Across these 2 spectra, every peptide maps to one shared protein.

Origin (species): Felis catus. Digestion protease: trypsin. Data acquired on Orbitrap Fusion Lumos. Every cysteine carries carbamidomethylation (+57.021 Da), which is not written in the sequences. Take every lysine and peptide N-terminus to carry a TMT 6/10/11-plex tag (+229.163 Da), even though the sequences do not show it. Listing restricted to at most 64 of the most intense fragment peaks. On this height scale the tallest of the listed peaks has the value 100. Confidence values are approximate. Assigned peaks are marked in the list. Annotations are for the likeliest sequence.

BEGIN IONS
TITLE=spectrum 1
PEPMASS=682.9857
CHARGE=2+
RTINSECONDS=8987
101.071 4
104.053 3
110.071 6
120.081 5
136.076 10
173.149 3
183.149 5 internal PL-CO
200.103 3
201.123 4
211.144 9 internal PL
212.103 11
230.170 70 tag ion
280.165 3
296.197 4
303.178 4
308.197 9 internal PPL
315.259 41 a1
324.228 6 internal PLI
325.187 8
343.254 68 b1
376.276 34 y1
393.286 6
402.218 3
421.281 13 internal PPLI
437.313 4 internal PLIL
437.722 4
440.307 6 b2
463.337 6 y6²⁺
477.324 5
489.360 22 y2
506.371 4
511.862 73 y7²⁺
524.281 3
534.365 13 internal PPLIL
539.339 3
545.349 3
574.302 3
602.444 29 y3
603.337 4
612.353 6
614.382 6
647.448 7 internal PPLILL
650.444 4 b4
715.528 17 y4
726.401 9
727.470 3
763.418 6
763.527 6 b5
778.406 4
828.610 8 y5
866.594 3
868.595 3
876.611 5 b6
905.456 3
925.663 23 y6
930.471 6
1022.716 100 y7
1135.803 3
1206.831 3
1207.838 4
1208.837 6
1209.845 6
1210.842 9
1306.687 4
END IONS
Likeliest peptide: LPPLILLK (0.99)

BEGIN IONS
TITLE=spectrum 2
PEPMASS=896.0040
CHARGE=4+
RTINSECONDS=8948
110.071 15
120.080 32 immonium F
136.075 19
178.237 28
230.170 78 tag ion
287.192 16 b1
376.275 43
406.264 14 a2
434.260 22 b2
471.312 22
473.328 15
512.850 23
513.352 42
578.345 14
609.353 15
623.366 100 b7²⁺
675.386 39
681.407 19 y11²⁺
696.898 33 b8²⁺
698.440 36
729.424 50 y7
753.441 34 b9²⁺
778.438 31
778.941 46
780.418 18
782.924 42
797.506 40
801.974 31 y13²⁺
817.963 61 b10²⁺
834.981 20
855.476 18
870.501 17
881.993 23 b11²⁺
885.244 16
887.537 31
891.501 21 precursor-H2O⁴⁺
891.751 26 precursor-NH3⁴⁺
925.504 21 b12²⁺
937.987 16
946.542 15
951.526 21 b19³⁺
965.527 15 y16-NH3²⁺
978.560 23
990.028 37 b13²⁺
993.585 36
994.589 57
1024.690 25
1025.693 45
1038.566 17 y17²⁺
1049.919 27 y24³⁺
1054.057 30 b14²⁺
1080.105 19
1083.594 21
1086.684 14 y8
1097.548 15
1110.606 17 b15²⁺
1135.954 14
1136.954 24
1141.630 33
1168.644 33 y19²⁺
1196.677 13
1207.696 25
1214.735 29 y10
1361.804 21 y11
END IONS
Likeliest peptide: GFPIKEDFLEQSEQLFGAKPVSLTGR (0.99)

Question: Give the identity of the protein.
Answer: Serpin domain-containing protein (SERPINF2, A0ABI8AJH7).

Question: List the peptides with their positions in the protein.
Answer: LPPLILLK (52-59), GFPIKEDFLEQSEQLFGAKPVSLTGR (179-204).

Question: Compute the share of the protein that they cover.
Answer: Coverage 7% (34/499 residues).